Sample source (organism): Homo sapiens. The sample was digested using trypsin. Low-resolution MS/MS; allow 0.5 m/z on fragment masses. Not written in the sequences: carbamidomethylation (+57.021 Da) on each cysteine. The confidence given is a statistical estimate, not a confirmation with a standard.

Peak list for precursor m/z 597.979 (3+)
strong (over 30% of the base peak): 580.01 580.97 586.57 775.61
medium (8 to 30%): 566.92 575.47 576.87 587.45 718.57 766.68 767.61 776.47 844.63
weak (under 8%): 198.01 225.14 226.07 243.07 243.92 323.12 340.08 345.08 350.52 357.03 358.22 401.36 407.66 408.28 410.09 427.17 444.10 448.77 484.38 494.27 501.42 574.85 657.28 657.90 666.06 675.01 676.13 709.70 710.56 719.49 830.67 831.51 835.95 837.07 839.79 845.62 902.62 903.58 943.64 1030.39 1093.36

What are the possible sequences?
1) NQNSW(kyn)GTGEDVKVILK, high, 90%

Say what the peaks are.
b2-NH3+ = 226.07; b2+ = 243.07; b3+ = 357.03; b4-NH3+ = 427.17; b4+ = 444.10; y11++ = 580.01; y12-H2O++ = 666.06; y12++ = 675.01; y13++ = 718.57; b14++ or y14-H2O++ = 766.68; y14++ = 775.61; y15++ = 839.79; y8+ = 943.64

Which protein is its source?
Lamin-B1 (LMNB1, P20700), residues 517 to 532.